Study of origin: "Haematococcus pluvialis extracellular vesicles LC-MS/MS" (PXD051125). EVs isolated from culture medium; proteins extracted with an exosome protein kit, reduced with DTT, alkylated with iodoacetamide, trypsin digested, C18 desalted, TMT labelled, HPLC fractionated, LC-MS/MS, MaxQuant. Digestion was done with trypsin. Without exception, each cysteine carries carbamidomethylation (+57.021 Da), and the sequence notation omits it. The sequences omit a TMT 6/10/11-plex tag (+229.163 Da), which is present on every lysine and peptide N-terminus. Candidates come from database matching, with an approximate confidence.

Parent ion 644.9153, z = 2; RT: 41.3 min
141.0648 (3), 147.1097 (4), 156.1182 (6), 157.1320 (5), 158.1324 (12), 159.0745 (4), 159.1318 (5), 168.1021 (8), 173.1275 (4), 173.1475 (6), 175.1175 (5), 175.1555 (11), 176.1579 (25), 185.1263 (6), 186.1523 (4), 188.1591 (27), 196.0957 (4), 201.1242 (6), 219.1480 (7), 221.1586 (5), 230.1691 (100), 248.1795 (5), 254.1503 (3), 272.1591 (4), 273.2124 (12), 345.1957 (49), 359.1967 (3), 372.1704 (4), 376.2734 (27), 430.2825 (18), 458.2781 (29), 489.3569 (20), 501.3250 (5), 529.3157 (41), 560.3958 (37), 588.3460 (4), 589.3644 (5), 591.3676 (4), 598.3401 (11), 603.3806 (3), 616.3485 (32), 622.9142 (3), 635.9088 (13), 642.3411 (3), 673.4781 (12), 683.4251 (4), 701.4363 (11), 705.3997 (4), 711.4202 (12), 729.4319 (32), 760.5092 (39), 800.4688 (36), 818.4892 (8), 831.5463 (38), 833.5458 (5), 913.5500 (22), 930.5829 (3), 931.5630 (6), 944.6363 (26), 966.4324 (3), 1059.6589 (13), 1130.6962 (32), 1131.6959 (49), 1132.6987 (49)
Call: DIASIALK 0.99
Formula: C53[13C]8H107N11[15N]2O16; Monoisotopic mass: 1287.8168 Da; Share of listed intensity explained: 65%; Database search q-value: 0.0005; Neutral mass: 1287.816 Da; Order taken from the database: none
Peak annotations:
cleaved tag: 230.1691
b(1): 345.1957
b(3): 529.3157
y(5): 760.5092
y(6): 831.5463
y(3): 560.3958
b(6): 800.4688
b(5): 729.4319
b(4): 616.3485
b(2): 458.2781
y(1): 376.2734
y(7): 944.6363
b(7): 913.5500
y(2): 489.3569
a(2): 430.2825
precursor-H2O^2+: 635.9088
y(4): 673.4781
b(5)-H2O: 711.4202
b(4)-H2O: 598.3401
a(5): 701.4363
int. IA: 185.1263
int. SI: 201.1242
a(3): 501.3250
int. IA-CO: 157.1320
int. AS: 159.0745
int. SI-CO: 173.1275
int. IAS: 272.1591
int. IAS-H2O: 254.1503
int. AS-H2O: 141.0648